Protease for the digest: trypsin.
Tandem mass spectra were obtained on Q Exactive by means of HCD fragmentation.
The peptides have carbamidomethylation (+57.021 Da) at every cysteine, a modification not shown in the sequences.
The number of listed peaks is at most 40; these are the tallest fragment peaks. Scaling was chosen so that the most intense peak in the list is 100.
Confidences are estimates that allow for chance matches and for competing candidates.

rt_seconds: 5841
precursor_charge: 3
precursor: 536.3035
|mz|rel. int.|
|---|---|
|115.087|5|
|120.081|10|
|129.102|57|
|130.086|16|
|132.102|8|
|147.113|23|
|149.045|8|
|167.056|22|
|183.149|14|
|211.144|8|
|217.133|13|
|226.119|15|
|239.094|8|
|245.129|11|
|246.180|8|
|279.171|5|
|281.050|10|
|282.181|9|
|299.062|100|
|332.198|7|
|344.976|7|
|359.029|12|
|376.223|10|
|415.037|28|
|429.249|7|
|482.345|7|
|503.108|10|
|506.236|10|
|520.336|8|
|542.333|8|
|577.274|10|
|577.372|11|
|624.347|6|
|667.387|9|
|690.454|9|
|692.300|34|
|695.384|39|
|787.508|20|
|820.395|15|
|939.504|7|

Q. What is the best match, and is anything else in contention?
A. GRYEADKPLAFLVK
Reliability: confident, 99%

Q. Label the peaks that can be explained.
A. 147.113 = y1, 246.180 = y2, 577.372 = y5, 690.454 = y6, 787.508 = y7, 506.236 = b4, 577.274 = b5, 692.300 = b6, 820.395 = b7, 129.102 = y1-H2O, 130.086 = y1-NH3, 542.333 = y10-H2O(2+), 282.181 = internal PLA, 332.198 = internal LAF, 429.249 = internal PLAF, 120.081 = imm F
Further peaks fit a co-eluting peptide: AAERPVAPFL/2 at m/z 535.80, with 132.102 = y1, 279.171 = y2, 376.223 = y3, 624.347 = b6, 695.384 = b7, 939.504 = b9